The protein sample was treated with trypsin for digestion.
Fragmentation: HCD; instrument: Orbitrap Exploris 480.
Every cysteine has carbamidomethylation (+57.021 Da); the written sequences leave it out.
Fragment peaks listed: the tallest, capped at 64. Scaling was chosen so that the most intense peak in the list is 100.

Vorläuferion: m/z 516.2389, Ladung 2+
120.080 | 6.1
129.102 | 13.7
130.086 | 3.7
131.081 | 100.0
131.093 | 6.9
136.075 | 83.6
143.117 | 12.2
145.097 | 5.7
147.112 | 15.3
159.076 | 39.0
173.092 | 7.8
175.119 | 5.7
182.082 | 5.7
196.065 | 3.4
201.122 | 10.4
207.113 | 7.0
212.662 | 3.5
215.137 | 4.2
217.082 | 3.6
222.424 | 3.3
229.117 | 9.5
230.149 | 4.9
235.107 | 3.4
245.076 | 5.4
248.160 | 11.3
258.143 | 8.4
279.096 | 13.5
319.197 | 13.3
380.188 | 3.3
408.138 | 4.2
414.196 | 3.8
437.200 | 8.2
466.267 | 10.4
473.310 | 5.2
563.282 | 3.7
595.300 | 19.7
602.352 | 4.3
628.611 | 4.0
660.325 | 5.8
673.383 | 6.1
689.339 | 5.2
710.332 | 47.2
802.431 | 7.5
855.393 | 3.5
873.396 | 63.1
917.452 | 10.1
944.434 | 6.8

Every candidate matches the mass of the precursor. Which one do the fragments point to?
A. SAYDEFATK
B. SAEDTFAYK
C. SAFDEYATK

The answer is SAYDEFATK, option A.

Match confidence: almost certain, 99%
Explained peaks: {"imm F": 120.080, "y1-H2O": 129.102, "y1-NH3": 130.086, "a2": 131.081, "imm Y": 136.075, "int(AT-CO)": 145.097, "y1": 147.112, "b2": 159.076, "int(AT)": 173.092, "int(AY-CO)": 207.113, "int(DE-CO)": 217.082, "y2-H2O": 230.149, "int(AY)": 235.107, "int(DE)": 245.076, "y2": 248.160, "int(YD)": 279.096, "y3": 319.197, "int(YDE)": 408.138, "y7(2+)": 437.200, "y4": 466.267, "y6": 710.332, "y7-H2O": 855.393, "y7": 873.396, "y8": 944.434}